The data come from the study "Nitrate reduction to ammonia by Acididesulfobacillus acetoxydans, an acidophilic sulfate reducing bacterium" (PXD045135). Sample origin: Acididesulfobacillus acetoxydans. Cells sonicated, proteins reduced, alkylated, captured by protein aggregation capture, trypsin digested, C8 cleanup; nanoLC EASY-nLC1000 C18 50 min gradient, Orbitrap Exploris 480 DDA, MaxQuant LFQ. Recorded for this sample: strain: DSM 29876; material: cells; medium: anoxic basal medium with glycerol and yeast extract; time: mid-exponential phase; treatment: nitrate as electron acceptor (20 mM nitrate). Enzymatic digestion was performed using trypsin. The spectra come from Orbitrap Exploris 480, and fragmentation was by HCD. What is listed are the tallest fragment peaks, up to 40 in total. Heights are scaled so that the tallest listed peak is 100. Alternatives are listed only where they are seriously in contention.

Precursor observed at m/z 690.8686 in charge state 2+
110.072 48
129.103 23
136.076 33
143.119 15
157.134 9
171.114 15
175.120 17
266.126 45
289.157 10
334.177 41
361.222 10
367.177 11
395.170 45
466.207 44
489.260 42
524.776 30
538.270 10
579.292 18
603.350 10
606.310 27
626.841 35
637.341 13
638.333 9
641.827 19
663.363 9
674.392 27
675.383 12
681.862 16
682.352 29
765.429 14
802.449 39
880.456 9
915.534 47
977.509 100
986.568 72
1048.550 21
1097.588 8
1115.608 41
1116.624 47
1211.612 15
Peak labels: {"imm. H": 110.072, "y1+": 175.120, "b3+": 266.126, "y3+": 361.222, "a4+": 367.177, "b4+": 395.170, "b5+": 466.207, "b6+": 579.292, "y5+": 603.350, "y11++": 626.841, "y6+": 674.392, "prec-H2O++": 681.862, "prec-NH3++": 682.352, "y7+": 802.449, "y8+": 915.534, "y9+": 986.568, "y10+": 1115.608}
Proposed peptide: AGHEALQALEVSR (99%)
Modified residues: none | Calculated monoisotopic mass: 1379.7157 Da | Precursor mass error: +5.0 ppm | Explained intensity: 51% | Bond coverage: 9 of 12 | Protein: FmdE, Molybdenum formylmethanofuran dehydrogenase operon (DEACI_1996, A0A8S0WGW3) | Residues: 30-42 | Organism: Acididesulfobacillus acetoxydans | Measured neutral mass: 1379.723 Da